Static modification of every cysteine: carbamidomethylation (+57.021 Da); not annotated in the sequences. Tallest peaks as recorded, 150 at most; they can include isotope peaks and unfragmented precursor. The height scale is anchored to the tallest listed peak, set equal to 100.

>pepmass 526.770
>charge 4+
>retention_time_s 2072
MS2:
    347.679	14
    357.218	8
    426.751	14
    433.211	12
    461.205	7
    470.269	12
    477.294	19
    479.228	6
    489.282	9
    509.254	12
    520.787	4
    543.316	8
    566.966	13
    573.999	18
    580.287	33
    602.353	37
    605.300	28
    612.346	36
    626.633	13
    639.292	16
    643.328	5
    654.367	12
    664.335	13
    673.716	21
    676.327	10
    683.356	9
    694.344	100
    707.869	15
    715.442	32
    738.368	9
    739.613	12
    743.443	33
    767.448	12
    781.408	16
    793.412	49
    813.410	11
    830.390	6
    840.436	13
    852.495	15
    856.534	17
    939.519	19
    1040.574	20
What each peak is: y5 at 602.35, y6 at 715.44, y7 at 852.50, y7++ at 426.75, y8 at 939.52, y8++ at 470.27, y9 at 1040.57, y9++ at 520.79, y14++ at 813.41, y16+++ at 626.63, y17+++ at 664.34, b6 at 683.36, b7 at 830.39, y3-NH3 at 357.22, y14-CH4SO++ at 781.41
Putative peptide: LIDHFGM(+15.99)AYTSHILDQVK - almost certain
Elemental formula: C95H146N24O28S
Monoisotopic mass: 2103.0459 Da
Bond coverage: 10 of 17
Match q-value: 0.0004
Protein match: DNA-directed RNA polymerase subunit beta'' (rpoC2, P56764)
Location: 26-43
Neutral mass: 2103.051 Da
Stretches of unproven order: D3-H4, F5-G6, A8-Y9, L14-K18

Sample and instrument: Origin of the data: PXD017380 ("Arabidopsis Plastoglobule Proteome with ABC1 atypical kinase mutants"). Sample origin: Arabidopsis thaliana. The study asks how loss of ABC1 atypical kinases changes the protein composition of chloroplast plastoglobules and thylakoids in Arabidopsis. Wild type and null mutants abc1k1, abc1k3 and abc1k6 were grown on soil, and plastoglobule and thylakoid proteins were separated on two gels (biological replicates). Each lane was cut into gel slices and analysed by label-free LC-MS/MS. Conditions of this sample: strain: Col-0; time: 2.5 weeks growth; medium: soil, 16 hour photoperiod. Digestion enzyme: trypsin. The instrument used was Q Exactive.